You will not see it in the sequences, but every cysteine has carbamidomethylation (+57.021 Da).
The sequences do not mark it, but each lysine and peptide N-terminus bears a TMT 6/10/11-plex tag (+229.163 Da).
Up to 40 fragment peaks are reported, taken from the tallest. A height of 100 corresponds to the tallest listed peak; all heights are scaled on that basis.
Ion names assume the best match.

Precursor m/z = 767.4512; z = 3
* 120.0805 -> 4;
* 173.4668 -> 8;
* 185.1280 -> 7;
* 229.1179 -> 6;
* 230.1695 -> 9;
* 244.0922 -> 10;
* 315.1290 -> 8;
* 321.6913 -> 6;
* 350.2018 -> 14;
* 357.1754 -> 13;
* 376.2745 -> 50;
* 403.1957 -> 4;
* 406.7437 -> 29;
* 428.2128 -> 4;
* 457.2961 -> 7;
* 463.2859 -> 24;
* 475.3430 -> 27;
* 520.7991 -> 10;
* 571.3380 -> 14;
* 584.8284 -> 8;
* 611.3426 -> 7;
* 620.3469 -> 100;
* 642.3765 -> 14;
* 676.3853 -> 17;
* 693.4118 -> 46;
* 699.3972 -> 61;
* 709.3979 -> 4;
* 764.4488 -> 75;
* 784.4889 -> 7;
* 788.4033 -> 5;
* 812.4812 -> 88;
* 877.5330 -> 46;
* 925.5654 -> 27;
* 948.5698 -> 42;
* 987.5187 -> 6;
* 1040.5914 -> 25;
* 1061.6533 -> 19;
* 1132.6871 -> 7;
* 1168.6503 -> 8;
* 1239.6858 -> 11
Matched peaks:
- y1 +K, 376.2745
- y2 +V, 475.3430
- y3 +W(+31.99), 693.4118
- y4 +A, 764.4488
- y5 +L, 877.5330
- y6 +A, 948.5698
- y7 +L, 1061.6533
- y8 +A, 1132.6871
- b3 +GAV, 457.2961
- b4 +N, 571.3380
- b5 +A, 642.3765
- b6 +G, 699.3972
- b7 +L, 812.4812
- b8 +L, 925.5654
- b9 +D, 1040.5914
- b10 +Q, 1168.6503
- b11 +A, 1239.6858
- y3-NH3, 676.3853
- a7, 784.4889
- internal AL, 185.1280
- internal LD, 229.1179
- internal DQ, 244.0922
- internal DQA, 315.1290
- internal LDQ, 357.1754
- internal LAW(+31.99), 403.1957
- internal LDQA, 428.2128
- tag ion, 230.1695
Best candidate: GAVNAGLLDQALALAW(+31.99)VK, probability 0.90
PTMs: dioxidation on W16; Share of listed intensity explained: 74%; Bonds covered: 15 of 17; Protein: Carboxylic ester hydrolase (CTHT_0031800, G0S4V4); Residues: 218-235; Species: Chaetomium thermophilum; Neutral mass: 2299.332 Da; Order taken from the database: G1-V3

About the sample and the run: The origin of the sample is Thermochaetoides thermophila. Conditions of this sample: strain: CGMCC 3.17990; material: mycelium; medium: CCM medium; time: 3 days growth; temperature: 30, 50 and 55 °C mixed in one TMT set; fraction: 8. Enzyme: trypsin. Run on Q Exactive Plus, fragmented with HCD.